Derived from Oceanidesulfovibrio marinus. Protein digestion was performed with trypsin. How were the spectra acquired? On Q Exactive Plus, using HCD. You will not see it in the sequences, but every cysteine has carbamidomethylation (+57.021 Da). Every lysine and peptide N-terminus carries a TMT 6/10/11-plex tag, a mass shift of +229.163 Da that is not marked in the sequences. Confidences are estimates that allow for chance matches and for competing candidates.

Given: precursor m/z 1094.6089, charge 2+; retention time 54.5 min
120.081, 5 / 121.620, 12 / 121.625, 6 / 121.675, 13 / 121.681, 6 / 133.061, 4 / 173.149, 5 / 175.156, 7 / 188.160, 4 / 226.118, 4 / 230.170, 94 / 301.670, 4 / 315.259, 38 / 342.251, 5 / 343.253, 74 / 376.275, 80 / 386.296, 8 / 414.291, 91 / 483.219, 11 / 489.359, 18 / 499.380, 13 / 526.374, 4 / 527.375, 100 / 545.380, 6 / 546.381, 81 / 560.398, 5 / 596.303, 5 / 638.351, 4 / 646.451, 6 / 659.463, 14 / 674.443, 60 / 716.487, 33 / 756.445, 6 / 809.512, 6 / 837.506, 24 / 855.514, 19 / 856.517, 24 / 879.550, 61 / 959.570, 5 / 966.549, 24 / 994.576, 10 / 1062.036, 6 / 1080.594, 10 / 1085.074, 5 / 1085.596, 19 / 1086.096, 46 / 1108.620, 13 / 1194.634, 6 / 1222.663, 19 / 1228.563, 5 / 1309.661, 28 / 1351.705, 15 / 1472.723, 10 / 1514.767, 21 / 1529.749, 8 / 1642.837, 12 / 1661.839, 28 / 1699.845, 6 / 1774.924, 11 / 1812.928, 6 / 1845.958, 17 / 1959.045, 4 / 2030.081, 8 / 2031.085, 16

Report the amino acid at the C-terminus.
Lysine (K)

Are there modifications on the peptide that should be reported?
No modifications to list.

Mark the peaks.
376.275  y1 +K
489.359  y2 +L
546.381  y3 +G
659.463  y4 +I
716.487  y5 +G
879.550  y6 +Y
994.576  y7 +D
1108.620  y8 +N
1222.663  y9 +N
1351.705  y10 +E
1514.767  y11 +Y
1661.839  y12 +F
1774.924  y13 +I
1845.958  y14 +A
343.253  b1 +I
414.291  b2 +A
527.375  b3 +I
674.443  b4 +F
837.506  b5 +Y
966.549  b6 +E
1080.594  b7 +N
1194.634  b8 +N
1309.661  b9 +D
1472.723  b10 +Y
1529.749  b11 +G
1642.837  b12 +I
1699.845  b13 +G
1812.928  b14 +L
315.259  a1
386.296  a2
499.380  a3
646.451  a4
809.512  a5
1085.596  prec-H2O 2+
1086.096  prec-NH3 2+
120.081  immonium F
230.170  cleaved tag

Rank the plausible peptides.
#1 IAIFYENNDYGIGLK: almost certain

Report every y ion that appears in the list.
y1, y2, y3, y4, y5, y6, y7, y8, y9, y10, y11, y12, y13 and y14.

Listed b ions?
b1, b2, b3, b4, b5, b6, b7, b8, b9, b10, b11, b12, b13 and b14.